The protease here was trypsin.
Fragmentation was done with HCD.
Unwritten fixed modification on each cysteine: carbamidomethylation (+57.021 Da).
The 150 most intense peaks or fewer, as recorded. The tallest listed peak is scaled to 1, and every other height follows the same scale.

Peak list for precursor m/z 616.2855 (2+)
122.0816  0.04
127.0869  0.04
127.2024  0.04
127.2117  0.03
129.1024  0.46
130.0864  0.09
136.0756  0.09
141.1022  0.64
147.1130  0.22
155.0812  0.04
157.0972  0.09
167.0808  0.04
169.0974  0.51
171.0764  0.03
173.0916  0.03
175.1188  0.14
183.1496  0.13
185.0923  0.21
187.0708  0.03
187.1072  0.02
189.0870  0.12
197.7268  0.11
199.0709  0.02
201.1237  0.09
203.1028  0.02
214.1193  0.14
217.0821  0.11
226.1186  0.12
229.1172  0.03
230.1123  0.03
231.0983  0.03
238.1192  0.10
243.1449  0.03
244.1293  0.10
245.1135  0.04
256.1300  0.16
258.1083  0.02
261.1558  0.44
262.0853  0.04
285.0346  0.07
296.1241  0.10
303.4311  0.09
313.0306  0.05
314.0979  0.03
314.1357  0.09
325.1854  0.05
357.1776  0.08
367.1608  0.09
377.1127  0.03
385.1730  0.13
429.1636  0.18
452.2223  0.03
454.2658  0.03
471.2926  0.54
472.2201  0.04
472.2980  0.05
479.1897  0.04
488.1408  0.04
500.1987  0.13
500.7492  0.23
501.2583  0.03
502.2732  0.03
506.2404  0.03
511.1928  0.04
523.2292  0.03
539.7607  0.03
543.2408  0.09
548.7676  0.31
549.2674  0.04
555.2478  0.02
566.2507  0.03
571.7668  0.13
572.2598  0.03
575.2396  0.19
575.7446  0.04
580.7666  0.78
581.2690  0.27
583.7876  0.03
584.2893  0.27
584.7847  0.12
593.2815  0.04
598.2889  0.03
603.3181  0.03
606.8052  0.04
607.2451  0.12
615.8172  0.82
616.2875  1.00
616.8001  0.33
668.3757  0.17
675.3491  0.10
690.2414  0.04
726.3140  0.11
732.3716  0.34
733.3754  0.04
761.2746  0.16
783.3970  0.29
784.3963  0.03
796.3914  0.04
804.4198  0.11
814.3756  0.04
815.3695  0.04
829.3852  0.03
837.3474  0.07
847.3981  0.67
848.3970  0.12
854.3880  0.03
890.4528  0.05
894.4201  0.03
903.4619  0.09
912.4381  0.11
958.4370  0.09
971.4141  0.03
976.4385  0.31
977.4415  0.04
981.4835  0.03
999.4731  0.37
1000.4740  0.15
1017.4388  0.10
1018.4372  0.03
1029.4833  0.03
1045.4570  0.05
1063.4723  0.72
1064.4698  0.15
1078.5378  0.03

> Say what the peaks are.
* 129.10 = y(1)-18
* 130.09 = y(1)-17
* 141.10 = a(2)
* 147.11 = y(1)
* 157.10 = int(PS-28)
* 167.08 = int(PS-18)
* 169.10 = b(2)
* 185.09 = int(PS)
* 189.09 = int(SE-28)
* 199.07 = int(SE-18)
* 217.08 = int(SE)
* 238.12 = b(3)-18
* 243.14 = y(2)-18
* 244.13 = y(2)-17
* 256.13 = b(3)
* 261.16 = y(2)
* 262.09 = int(GGM[Oxidation])
* 296.12 = int(PSE-18)
* 314.14 = int(PSE)
* 325.19 = int(PIN)
* 357.18 = a(4)
* 367.16 = b(4)-18
* 377.11 = int(N[Deamidated]GGM[Oxidation])
* 385.17 = b(4)
* 429.16 = int(PSEN[Deamidated])
* 454.27 = y(4)-17
* 471.29 = y(4)
* 472.22 = int(M[Oxidation]PIN)
* 472.30 = y(4) isotope
* 500.20 = b(5)
* 523.23 = y(10)-18^2+
* 548.77 = y(11)-64^2+
* 549.27 = y(11)-64^2+ isotope
* 571.77 = y(11)-18^2+
* 580.77 = y(11)^2+
* 581.27 = y(11)^2+ isotope
* 584.29 = prec-64^2+
* 616.29 = prec^2+
* 668.38 = y(7)-64
* 675.35 = y(6)
* 732.37 = y(7)
* 733.38 = y(7) isotope
* 761.27 = b(8)
* 783.40 = y(8)-64
* 784.40 = y(8)-64 isotope
* 847.40 = y(8)
* 848.40 = y(8) isotope
* 912.44 = y(9)-64
* 958.44 = y(9)-18
* 971.41 = b(10)
* 976.44 = y(9)
* 977.44 = y(9) isotope
* 999.47 = y(10)-64
* 1000.47 = y(10)-64 isotope
* 1045.46 = y(10)-18
* 1063.47 = y(10)
* 1064.47 = y(10) isotope

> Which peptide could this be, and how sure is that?
APSEN[Deamidated]GGM[Oxidation]PINK, very strong

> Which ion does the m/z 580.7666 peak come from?
At m/z 580.7666 the ion is y(11)^2+, which denotes the last 11 residues (PSENGGMPINK), charge 2+.

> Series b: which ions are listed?
b2, b3, b4, b5, b8 and b10.

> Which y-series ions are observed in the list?
y1, y2, y4, y6, y7, y8, y9, y10 and y11.

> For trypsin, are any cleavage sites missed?
There are none.